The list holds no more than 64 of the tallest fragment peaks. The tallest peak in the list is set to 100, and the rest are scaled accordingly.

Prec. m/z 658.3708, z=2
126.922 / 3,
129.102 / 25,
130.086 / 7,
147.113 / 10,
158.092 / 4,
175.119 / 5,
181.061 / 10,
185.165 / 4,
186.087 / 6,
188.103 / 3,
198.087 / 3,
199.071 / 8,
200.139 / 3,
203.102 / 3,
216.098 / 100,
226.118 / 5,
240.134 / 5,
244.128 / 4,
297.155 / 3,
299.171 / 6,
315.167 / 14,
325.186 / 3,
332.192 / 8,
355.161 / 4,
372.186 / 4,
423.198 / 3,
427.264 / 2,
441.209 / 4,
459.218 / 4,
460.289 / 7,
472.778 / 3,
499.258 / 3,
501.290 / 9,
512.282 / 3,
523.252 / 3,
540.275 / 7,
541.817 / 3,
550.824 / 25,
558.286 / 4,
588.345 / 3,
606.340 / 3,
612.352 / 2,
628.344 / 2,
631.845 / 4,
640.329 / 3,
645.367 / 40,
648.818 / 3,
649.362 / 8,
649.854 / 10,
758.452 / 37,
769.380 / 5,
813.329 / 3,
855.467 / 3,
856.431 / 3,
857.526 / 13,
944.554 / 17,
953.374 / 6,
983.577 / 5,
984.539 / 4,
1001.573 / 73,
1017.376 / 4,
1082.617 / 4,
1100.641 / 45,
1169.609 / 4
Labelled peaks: 216.098: b2, 1001.573: y10, 1100.641: y11, 645.367: y6, 758.452: y7, 550.824: y11++, 129.102: y1-H2O, 944.554: y9, 315.167: b3, 857.526: y8, 147.113: y1, 649.854: prec-NH3++, 501.290: y10++, 332.192: y3, 649.362: prec-H2O++, 199.071: b2-NH3, 460.289: y4, 540.275: b6-H2O, 130.086: y1-NH3, 299.171: int(IGQ), 186.087: int(GQ), 226.118: int(VGS-H2O), 441.209: b5-H2O, 984.539: b10, 372.186: b4, 158.092: int(GQ-CO), 355.161: b4-NH3, 244.128: int(VGS), 459.218: b5, 558.286: b6, 606.340: y12-NH3++, 297.155: b3-H2O, 588.345: y5, 541.817: y11-H2O++, 198.087: b2-H2O, 472.778: y9++, 188.103: a2, 512.282: b11-H2O++, 628.344: y6-NH3, 427.264: int(IGQK)
Best candidate: SQVGSVIGQKGQK, very high, 99%
Modified residues: none | Molecular formula: C55H98N18O19 | Calculated monoisotopic mass: 1314.7256 Da | Precursor error: +1.1 ppm | Intensity explained: 85% | Backbone bonds with an ion: 10 of 12 | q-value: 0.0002 | Protein: Poly(RC)-binding protein 3 (PCBP3, A0A2B4T0A2) | Measured neutral mass: 1314.727 Da | Order not fixed by the main ion series: S1-Q2, G11-Q12

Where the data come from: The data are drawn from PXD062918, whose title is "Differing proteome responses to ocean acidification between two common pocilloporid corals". Sample source (organism): Stylophora pistillata. Tissue lysed in 5% SDS buffer with grinding and sonication, reduced (DTT), alkylated (IAA), ethanol-precipitated, digested with trypsin, C18 SPE desalted; label-free LC-MS/MS on Q Exactive HF (P. damicornis) and Orbitrap Fusion Lumos. Sample conditions: material: whole body tissue; treatment: seawater pCO2 ~940 ppm; time: 62 days; medium: seawater at 28 C; method: Q Exactive HF, label-free. Proteins were cut into peptides with trypsin. Fragmentation mode: HCD.